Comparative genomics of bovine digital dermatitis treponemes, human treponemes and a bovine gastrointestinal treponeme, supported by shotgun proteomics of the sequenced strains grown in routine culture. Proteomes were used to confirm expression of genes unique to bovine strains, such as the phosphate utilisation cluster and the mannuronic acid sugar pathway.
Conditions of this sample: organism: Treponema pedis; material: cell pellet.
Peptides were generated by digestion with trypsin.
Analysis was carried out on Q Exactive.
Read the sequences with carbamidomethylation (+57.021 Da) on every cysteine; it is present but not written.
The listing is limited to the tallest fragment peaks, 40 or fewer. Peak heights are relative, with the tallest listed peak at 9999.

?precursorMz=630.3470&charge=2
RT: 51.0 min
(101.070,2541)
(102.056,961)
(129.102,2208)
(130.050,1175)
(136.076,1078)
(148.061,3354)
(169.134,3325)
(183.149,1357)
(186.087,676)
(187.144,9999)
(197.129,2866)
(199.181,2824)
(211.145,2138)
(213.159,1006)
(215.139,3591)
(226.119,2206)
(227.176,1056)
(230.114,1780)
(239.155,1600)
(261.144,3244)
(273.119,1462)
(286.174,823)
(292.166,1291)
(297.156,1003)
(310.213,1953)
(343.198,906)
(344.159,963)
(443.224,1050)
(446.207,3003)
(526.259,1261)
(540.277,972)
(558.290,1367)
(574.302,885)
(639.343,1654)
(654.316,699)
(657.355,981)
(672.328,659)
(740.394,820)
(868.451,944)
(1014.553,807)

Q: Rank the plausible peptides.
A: TIASGQVTQIIE, secure, 99%

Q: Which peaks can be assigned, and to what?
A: 101.070: immonium Q; 102.056: immonium E; 130.050: y1-H2O; 148.061: y1; 186.087: internal GQ; 187.144: a2; 197.129: b2-H2O; 199.181: internal II-CO; 215.139: b2; 227.176: internal II; 230.114: internal TQ; 261.144: y2; 273.119: internal SGQ; 286.174: b3; 343.198: internal TQI; 344.159: internal ASGQ; 540.277: b6-H2O; 558.290: b6; 639.343: b7-H2O; 657.355: b7; 740.394: b8-H2O; 868.451: b9-H2O

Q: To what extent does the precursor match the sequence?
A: The deviation from the calculated m/z of 630.3457 is +2.0 ppm.